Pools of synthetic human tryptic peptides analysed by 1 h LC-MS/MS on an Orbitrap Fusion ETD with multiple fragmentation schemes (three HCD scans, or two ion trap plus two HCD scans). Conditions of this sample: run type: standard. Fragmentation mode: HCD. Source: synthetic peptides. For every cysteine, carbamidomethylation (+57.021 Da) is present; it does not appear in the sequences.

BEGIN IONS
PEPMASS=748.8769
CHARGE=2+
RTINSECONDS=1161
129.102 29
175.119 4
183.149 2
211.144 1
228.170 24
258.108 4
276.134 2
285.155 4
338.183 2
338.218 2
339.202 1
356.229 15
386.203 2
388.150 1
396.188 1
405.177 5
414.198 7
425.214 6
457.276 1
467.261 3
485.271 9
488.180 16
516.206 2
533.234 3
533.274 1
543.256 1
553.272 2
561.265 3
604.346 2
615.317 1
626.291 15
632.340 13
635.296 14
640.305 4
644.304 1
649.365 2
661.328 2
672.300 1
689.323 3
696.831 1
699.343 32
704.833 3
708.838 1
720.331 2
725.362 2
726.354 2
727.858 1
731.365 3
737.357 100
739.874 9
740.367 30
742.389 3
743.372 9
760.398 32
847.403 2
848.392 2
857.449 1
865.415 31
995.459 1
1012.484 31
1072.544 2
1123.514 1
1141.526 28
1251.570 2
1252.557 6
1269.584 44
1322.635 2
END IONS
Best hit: VKQEFQPSQSYR
How sure: 0.99
Elemental formula: C66H101N19O21 | Monoisotopic mass: 1495.7419 Da | Intensity explained: 85% | Cleavages seen: 11 of 11 | Order taken from the database: none
Fragment matches:
175.119: y1
211.144: b2-NH3
228.170: b2
258.108: internal QE
276.134: internal FQ
338.183: y2
338.218: b3-H2O
339.202: b3-NH3
356.229: b3
386.203: internal KQE
405.177: internal QEF
425.214: y3
457.276: a4
467.261: b4-H2O
485.271: b4
533.234: internal QEFQ
533.274: internal KQEF
553.272: y4
604.346: a5
615.317: b5-NH3
626.291: y10-H2O(2+)
632.340: b5
635.296: y10(2+)
640.305: y5
699.343: y11(2+)
720.331: y6-NH3
737.357: y6
739.874: prec-H2O(2+)
740.367: prec-NH3(2+)
742.389: b6-H2O
743.372: b6-NH3
760.398: b6
847.403: y7-H2O
848.392: y7-NH3
857.449: b7
865.415: y7
995.459: y8-NH3
1012.484: y8
1072.544: b9
1123.514: y9-H2O
1141.526: y9
1251.570: y10-H2O
1252.557: y10-NH3
1269.584: y10
1322.635: b11